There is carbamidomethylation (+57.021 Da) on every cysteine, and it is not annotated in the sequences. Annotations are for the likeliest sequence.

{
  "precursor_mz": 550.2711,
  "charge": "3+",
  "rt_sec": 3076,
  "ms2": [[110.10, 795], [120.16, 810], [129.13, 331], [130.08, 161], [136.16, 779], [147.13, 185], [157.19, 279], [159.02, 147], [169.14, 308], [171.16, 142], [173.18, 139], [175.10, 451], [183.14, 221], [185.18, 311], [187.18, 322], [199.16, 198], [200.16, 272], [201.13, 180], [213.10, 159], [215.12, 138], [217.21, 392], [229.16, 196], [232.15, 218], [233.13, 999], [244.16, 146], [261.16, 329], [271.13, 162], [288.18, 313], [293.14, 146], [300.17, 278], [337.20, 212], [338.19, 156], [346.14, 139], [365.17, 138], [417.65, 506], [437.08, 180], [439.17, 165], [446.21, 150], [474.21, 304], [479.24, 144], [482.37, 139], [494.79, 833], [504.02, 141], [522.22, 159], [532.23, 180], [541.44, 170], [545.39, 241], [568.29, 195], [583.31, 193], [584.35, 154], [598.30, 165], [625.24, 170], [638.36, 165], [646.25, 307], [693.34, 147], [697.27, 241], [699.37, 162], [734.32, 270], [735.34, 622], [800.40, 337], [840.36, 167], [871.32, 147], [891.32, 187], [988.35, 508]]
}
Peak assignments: 110.10: imm(H), 120.16: imm(F), 136.16: imm(Y), 175.10: y1, 233.13: a2, 261.16: b2, 346.14: a3, 417.65: y6(2+), 439.17: y3, 446.21: y7(2+), 494.79: y8(2+), 532.23: b10-H2O(2+) or a5, 541.44: b10(2+), 545.39: y9(2+), 568.29: y4, 638.36: y11(2+), 697.27: y5, 891.32: y7, 988.35: y8
Matches:
  FIIADTPGHEQ(deam)YTR - almost certain
Elemental formula: C74H109N19O24; Monoisotopic mass: 1647.7893 Da; Precursor error: +1.3 ppm; Share of listed intensity explained: 45%; Bond coverage: 10 of 13; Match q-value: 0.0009; Order not fixed by the main ion series: F1-I2, A4-D5, Y12-T13

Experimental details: organism=Salmonella phage SPN3US. Conditions of this sample: material: cells; medium: M9CA medium with glucose. Digested with trypsin. Tandem mass spectra were obtained on Orbitrap Fusion Lumos. Fragment tolerance: 0.5 m/z.